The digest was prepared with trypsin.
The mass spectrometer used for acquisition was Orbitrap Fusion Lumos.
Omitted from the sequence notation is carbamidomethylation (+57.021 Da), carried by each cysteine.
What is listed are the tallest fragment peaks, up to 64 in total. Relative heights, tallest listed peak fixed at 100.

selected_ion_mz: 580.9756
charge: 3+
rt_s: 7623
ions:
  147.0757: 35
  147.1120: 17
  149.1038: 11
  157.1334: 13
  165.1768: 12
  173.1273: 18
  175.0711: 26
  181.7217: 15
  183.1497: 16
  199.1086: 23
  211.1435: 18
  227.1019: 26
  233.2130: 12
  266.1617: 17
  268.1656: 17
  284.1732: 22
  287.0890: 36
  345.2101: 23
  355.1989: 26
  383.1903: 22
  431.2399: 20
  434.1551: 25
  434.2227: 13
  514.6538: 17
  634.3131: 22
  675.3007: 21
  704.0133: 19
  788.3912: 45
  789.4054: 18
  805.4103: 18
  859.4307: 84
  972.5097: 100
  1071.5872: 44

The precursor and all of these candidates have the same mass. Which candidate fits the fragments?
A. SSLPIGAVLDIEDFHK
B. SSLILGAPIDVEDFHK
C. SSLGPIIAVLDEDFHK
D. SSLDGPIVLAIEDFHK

Option D: SSLDGPIVLAIEDFHK. Ion matches (b and y): 6 for A, 5 for B, 5 for C and 9 for D.

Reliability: 0.99
Assigned peaks: y8 972.51 | y7 859.43 | y6 788.39 | y9 1071.59 | a2 147.08 | b2 175.07 | internal LDGP 383.19 | y2 284.17 | y5 675.30 | y3 431.24 | internal PI 211.14 | internal GPI 268.17 | y1 147.11 | y2-H2O 266.16 | internal PI-CO 183.15